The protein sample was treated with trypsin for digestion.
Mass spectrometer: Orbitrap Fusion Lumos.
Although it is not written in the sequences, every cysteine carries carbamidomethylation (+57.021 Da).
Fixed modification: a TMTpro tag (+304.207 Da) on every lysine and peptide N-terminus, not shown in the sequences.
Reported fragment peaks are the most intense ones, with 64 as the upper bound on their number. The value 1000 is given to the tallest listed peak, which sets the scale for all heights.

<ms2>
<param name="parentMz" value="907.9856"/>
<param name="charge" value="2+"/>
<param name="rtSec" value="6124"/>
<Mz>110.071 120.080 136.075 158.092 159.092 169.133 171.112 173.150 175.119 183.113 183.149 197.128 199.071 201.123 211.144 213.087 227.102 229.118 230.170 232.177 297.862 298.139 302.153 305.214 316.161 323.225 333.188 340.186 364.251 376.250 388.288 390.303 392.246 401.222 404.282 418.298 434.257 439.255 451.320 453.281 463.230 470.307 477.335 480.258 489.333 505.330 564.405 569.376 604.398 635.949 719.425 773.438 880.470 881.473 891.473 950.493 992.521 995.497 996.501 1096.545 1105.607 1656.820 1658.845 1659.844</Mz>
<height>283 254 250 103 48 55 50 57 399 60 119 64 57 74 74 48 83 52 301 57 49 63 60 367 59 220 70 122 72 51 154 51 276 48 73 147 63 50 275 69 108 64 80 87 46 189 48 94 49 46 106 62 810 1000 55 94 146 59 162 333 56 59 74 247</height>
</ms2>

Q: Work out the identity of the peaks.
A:
mz,ion
175.119,y1
333.188,y3
480.258,y4
880.470,y8
995.497,y9
1096.545,y10
392.246,b1
505.330,b2
604.398,b3
719.425,b4
992.521,b7
1105.607,b8
158.092,y1-NH3
316.161,y3-NH3
463.230,y4-NH3
364.251,a1
477.335,a2
302.153,internal GIM
401.222,internal GIMV
120.080,immonium F
305.214,cleaved tag

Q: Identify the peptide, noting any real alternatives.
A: SIVDTN[+0.9840]GIMVFGTR
Match confidence: 99%

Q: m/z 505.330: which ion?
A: m/z 505.330 represents b2, namely the first 2 residues (SI), charge 1+.